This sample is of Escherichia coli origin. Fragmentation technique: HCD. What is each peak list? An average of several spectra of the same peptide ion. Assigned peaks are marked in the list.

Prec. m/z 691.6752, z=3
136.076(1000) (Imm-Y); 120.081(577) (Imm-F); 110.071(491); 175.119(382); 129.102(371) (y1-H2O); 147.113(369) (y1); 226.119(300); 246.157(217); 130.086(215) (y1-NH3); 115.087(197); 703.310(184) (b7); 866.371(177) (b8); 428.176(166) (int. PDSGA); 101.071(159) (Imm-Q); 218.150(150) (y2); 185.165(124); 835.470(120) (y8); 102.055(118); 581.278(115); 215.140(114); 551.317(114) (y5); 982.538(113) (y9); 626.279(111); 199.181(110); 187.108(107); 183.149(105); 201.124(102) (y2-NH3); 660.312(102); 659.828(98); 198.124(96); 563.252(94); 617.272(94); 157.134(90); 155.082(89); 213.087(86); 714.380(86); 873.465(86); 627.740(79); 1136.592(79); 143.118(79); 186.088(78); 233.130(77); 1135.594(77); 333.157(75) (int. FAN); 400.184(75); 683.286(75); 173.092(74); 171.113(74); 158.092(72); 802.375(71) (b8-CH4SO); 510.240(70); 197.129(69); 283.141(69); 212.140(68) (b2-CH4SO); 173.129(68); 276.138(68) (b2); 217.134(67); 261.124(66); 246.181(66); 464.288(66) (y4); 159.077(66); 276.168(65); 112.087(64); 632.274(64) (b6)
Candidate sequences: {"M[Oxidation]KPDSGAYPQFANVSFVAK": "99%"}
Chemical formula: C94H141N23O28S | Matched intensity: 46% | Backbone bonds with an ion: 10 of 18 | Protein match: Protein UshA (ushA, P07024) | Position in protein: 453-471 | Species: Escherichia coli